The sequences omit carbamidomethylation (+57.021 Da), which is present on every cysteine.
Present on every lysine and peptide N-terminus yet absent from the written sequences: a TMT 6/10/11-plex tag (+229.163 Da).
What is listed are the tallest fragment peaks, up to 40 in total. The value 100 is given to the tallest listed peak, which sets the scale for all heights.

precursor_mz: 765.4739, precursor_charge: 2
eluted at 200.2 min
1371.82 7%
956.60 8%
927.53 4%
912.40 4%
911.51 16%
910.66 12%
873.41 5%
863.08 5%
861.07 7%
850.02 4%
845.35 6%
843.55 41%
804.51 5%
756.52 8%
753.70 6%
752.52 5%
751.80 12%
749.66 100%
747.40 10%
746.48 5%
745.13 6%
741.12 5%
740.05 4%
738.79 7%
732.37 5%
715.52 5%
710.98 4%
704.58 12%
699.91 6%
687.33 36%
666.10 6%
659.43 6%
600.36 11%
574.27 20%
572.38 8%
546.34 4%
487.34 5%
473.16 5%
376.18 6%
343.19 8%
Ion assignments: y6 at 843.55 | b4 at 687.33 | b3 at 574.27 | y7 at 956.60 | y1 at 376.18 | y5 at 746.48
Top candidate: SWAIPSLGLK (confidence 99%)
Modifications: only the fixed ones | Bonds covered: 4 of 9 | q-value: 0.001 | Source protein: Cytochrome c oxidase subunit 2 (Mt-co2, Q5UAJ6) | Species: Rattus norvegicus | Precursor neutral mass: 1528.933 Da

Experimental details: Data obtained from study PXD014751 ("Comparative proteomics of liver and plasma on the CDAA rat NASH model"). Organism of origin: Rattus norvegicus. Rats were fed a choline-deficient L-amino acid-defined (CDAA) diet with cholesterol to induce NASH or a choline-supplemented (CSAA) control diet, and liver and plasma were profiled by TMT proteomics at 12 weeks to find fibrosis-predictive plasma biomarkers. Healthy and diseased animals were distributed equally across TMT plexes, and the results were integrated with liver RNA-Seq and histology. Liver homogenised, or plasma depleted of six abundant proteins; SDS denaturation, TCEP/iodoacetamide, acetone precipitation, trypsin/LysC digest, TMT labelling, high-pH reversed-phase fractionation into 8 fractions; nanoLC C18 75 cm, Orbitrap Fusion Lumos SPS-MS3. Sample details: strain: Han Wistar (RjHan:WI); time: 12 weeks on diet; diet: CDAA and CSAA animals mixed in one TMT plex. Enzyme used for proteolysis: trypsin. Acquisition details: instrument Orbitrap Fusion Lumos, fragmentation CID. MS2 resolution: low (0.5 m/z tolerance).